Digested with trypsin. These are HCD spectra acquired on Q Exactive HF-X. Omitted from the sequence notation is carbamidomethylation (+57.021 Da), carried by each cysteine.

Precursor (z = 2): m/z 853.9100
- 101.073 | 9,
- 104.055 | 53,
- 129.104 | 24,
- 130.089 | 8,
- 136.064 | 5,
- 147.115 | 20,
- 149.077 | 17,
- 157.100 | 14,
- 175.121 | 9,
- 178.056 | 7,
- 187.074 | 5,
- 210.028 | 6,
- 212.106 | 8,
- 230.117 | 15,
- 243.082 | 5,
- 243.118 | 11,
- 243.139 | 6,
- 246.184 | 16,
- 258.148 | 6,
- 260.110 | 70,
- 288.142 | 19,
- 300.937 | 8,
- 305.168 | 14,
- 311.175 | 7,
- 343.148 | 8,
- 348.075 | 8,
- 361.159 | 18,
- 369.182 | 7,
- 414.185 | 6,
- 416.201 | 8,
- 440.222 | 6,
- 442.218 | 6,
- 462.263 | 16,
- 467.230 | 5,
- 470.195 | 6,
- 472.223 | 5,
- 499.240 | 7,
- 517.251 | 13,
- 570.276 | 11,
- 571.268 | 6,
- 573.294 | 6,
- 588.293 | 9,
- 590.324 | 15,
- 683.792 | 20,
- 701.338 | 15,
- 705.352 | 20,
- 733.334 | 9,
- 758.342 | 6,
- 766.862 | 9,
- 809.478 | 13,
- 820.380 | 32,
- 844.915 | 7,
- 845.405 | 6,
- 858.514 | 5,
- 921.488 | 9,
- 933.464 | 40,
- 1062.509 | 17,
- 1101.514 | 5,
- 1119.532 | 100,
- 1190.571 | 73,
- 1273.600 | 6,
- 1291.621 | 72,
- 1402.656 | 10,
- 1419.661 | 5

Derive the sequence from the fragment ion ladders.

With a charge of 2+, the precursor at m/z 853.9100 amounts to 1705.805 Da as a neutral molecule.

In the y series, reading runs from the C-terminus and begins at water plus a proton (19.018):
y1 147.115: +128.097 = K
y2 246.184: +99.069 = V
y4 462.263: +216.079 = perhaps D + T, or E + S (order unknown)
y5 590.324: +128.061 = Q
y6 705.352: +115.028 = D
y7 820.380: +115.028 = D
y8 933.464: +113.084 = L/I
y9 1062.509: +129.045 = E
y10 1119.532: +57.023 = G
y11 1190.571: +71.039 = A
y12 1291.621: +101.050 = T
From the last y ion to the intact peptide (MH+): 415.19 = an unresolved gap

b series, read from the N-terminus, beginning at a proton (1.007):
b ion 157.100: +156.093 = perhaps R, or G + V (order unknown)
b ion 288.142: +131.042 = M
b ion 416.201: +128.059 = Q
b ion 517.251: +101.050 = T
b ion 588.293: +71.042 = A

What the steps support is [156.093]MQTAGELDDQ[216.079]VK; they leave the rest open. L stands for leucine or isoleucine, which have the same mass.

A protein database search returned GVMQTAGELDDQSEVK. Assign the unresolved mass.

156.093 Da is GV, whose residues add up to 156.090.
216.079 Da is SE, whose residues add up to 216.075.
Calculated mass 1705.783 Da; observed 1705.805 Da.

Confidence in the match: confident, 99%
Fragment assignments: [(101.073, "immonium Q"), (104.055, "immonium M"), (129.104, "a(2)"), (130.089, "y(1)-NH3"), (147.115, "y(1)"), (157.100, "b(2)"), (187.074, "int. GE"), (212.106, "int. QT-H2O"), (230.117, "int. QT"), (243.139, "int. EL"), (246.184, "y(2)"), (260.110, "int. MQ"), (288.142, "b(3)"), (343.148, "int. MQT-H2O"), (361.159, "int. MQT"), (416.201, "b(4)"), (462.263, "y(4)"), (499.240, "b(5)-H2O"), (517.251, "b(5)"), (570.276, "b(6)-H2O"), (571.268, "b(6)-NH3"), (573.294, "y(5)-NH3"), (588.293, "b(6)"), (590.324, "y(5)"), (701.338, "y(13)-H2O^2"), (705.352, "y(6)"), (766.862, "y(14)-H2O^2"), (820.380, "y(7)"), (845.405, "parent-NH3^2"), (933.464, "y(8)"), (1062.509, "y(9)"), (1101.514, "y(10)-H2O"), (1119.532, "y(10)"), (1190.571, "y(11)"), (1273.600, "y(12)-H2O"), (1291.621, "y(12)"), (1402.656, "y(13)-NH3")]